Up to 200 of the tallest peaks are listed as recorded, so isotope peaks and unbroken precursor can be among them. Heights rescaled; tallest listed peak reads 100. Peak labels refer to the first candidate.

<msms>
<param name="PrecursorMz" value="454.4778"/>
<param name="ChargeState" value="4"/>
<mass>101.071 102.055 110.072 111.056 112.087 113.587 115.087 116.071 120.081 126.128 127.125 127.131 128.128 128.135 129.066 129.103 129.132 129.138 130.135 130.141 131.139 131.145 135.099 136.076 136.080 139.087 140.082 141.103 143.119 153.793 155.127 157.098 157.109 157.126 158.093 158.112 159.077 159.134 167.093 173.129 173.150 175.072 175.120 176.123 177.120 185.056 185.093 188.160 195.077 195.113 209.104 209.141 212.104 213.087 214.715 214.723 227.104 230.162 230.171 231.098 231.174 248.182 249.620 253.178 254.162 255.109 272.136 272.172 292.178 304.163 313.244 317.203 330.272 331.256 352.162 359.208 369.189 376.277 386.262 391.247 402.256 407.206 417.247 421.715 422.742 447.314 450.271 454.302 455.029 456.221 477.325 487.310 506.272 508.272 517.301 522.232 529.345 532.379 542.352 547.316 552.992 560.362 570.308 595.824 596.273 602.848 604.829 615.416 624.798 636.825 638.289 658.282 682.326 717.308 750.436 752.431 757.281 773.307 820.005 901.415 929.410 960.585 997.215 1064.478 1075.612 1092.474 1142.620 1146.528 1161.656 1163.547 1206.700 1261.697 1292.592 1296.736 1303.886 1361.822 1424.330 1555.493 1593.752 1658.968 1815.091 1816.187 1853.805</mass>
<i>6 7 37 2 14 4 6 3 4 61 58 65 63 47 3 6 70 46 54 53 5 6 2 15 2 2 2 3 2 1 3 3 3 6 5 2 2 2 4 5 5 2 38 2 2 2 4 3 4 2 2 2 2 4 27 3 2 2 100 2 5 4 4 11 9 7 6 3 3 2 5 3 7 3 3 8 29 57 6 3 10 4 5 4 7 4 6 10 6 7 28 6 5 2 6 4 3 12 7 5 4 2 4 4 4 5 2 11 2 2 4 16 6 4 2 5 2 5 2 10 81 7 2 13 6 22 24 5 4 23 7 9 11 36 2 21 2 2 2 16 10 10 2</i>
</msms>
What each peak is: [(376.277, "y1"), (477.325, "y2"), (636.825, "y8^2+"), (254.162, "b2"), (369.189, "b3"), (456.221, "b4"), (658.282, "b6"), (773.307, "b7"), (929.410, "b8"), (1092.474, "b9"), (596.273, "b10^2+"), (230.162, "y2-H2O^2+"), (560.362, "y3-CH4SO"), (570.308, "y7-H2O^2+"), (604.829, "y8-CH4SO^2+"), (352.162, "b3-NH3"), (901.415, "a8"), (1064.478, "a9"), (112.087, "Imm-R-NH3"), (136.076, "Imm-Y"), (230.171, "whole tag"), (126.128, "reporter"), (127.125, "reporter"), (127.131, "reporter"), (128.128, "reporter"), (128.135, "reporter"), (129.132, "reporter"), (129.138, "reporter"), (130.135, "reporter"), (130.141, "reporter"), (131.139, "reporter"), (131.145, "reporter"), (231.174, "whole tag 13C")]
Plausible peptides:
  RPDSSDDRYVM[Oxidation]TK[TMT6plex] (confident, 99%)
Precursor error: -0.6 ppm | Intensity explained: 59% | Bonds covered: 11 of 12 | Residues whose order the peaks leave open: R1-P2

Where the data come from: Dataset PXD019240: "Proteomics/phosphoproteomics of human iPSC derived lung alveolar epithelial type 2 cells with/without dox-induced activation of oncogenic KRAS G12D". Sample from Homo sapiens. Recorded for this sample: strain: iPSC line with NKX2-1 GFP and SFTPC tdTomato reporters; material: iPSC-derived alveolar epithelial type 2 cells; genotype: doxycycline-inducible KRAS G12D in AAVS1; extract: whole proteome; tmt mix: doxycycline vs vehicle. The digestion used trypsin. Measurements were performed with Q Exactive HF-X as the instrument. The software merged each recognised isotope cluster into one peak at charge 1.